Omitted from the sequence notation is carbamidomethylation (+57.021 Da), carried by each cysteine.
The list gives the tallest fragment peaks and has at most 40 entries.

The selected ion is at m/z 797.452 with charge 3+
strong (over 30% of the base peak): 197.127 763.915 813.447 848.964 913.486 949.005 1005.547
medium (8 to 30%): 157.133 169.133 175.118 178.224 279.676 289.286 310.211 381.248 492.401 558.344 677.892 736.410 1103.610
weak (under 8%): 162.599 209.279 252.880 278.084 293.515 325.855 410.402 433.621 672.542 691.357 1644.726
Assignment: ALPVIAEAVGDQVEVLLDGGIRR [90%]
Theoretical neutral mass: 2389.3329 Da
Intensity explained: 80%
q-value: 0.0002
Observed mass: 2389.334 Da
Residues whose order the peaks leave open: A1-L2, P3-V4, G10-D11, Q12-D18, G19-R22
Annotation: a2 = 157.133 | PV-CO internal = 169.133 | y1 = 175.118 | PV internal = 197.127 | y5 2+ = 279.676 | LPV internal = 310.211 | b4 = 381.248 | y5 = 558.344 | y12 2+ = 677.892 | y14 2+ = 763.915 | y15 2+ = 813.447 | y16 2+ = 848.964 | y17 2+ = 913.486 | y18 2+ = 949.005 | y19 2+ = 1005.547 | y21 2+ = 1103.610

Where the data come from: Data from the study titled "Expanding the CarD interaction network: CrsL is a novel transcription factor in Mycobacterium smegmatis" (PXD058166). Taxonomy: Mycolicibacterium smegmatis. Sample conditions: material: cells; genotype: CarD-FLAG; treatment: anhydrotetracycline induction; dose: 1 ng/mL anhydrotetracycline; time: exponential phase (6 h); medium: Middlebrook 7H9 with 0.2% glycerol and 0.05% Tween 80; extract: anti-FLAG immunoprecipitation eluate. The peptides come from proteins digested with trypsin. Spectra were acquired by HCD fragmentation; the instrument was Orbitrap Fusion Lumos.